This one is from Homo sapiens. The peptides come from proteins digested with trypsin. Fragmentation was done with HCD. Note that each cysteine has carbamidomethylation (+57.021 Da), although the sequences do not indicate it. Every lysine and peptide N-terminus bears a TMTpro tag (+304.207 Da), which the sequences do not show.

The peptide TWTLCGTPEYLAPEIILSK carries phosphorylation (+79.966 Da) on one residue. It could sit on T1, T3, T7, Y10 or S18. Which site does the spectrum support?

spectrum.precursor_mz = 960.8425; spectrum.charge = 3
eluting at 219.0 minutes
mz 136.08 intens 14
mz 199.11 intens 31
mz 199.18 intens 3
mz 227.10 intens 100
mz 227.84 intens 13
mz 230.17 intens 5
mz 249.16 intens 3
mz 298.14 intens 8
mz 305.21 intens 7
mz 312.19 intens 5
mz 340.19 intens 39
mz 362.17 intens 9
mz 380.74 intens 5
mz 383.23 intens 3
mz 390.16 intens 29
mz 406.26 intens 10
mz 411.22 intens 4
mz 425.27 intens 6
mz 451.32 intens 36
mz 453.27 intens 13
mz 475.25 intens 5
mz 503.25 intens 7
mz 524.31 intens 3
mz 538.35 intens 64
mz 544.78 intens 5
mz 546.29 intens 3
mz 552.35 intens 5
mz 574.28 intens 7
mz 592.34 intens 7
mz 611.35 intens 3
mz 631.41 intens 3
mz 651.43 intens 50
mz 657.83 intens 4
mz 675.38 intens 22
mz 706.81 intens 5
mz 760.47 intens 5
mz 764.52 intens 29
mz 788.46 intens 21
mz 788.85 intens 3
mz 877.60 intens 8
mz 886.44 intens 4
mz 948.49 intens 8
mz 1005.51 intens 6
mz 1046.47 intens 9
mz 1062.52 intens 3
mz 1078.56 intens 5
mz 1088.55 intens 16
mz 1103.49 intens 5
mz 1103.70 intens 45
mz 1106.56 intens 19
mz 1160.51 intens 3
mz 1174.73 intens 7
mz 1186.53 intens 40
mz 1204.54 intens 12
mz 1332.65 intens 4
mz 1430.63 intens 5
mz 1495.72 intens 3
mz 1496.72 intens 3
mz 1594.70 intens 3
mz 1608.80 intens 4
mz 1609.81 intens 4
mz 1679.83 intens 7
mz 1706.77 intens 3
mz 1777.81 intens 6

Supporting ion data: b1 at 406.26 and b2 at 592.34. Fit: T3, not T1. The fragment evidence, b4 at 886.44, b5 at 1046.47 and b6 at 1103.49, agrees with T3 but not with T7. Placement on T3 fits b5 at 1046.47, b6 at 1103.49 and b7 at 1204.54; placement on Y10 does not. Modified at T3: TWT[+79.9663]LCGTPEYLAPEIILSK.

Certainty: 99%
Peak annotations: 227.10: PE internal; 538.35: y2; 651.43: y3; 1103.70: y7; 1186.53: b7-H2O; 340.19: PEI internal; 451.32: y1; 199.11: TP internal; 390.16: PEY internal; 764.52: y4; 675.38: b3-H3PO4; 788.46: b4-H3PO4; 1106.56: b7-H3PO4; 136.08: immonium Y; 453.27: PEII internal; 1204.54: b7; 406.26: b1; 1046.47: b5; 298.14: APE internal; 877.60: y5; 948.49: b5-H3PO4; 1174.73: y8; 574.28: PEYLA internal; 592.34: b2; 503.25: PEYL internal; 1679.83: b12-H3PO4; 305.21: tag ion; 1005.51: b6-H3PO4; 1777.81: b12; 1103.49: b6; 1430.63: b9; 552.35: y7^2+; 1609.81: b11-H3PO4 M+1; 1608.80: b11-H3PO4; 1332.65: b9-H3PO4; 886.44: b4; 411.22: LAPE internal; 1496.72: b10-H3PO4 M+1; 1495.72: b10-H3PO4; 1706.77: b11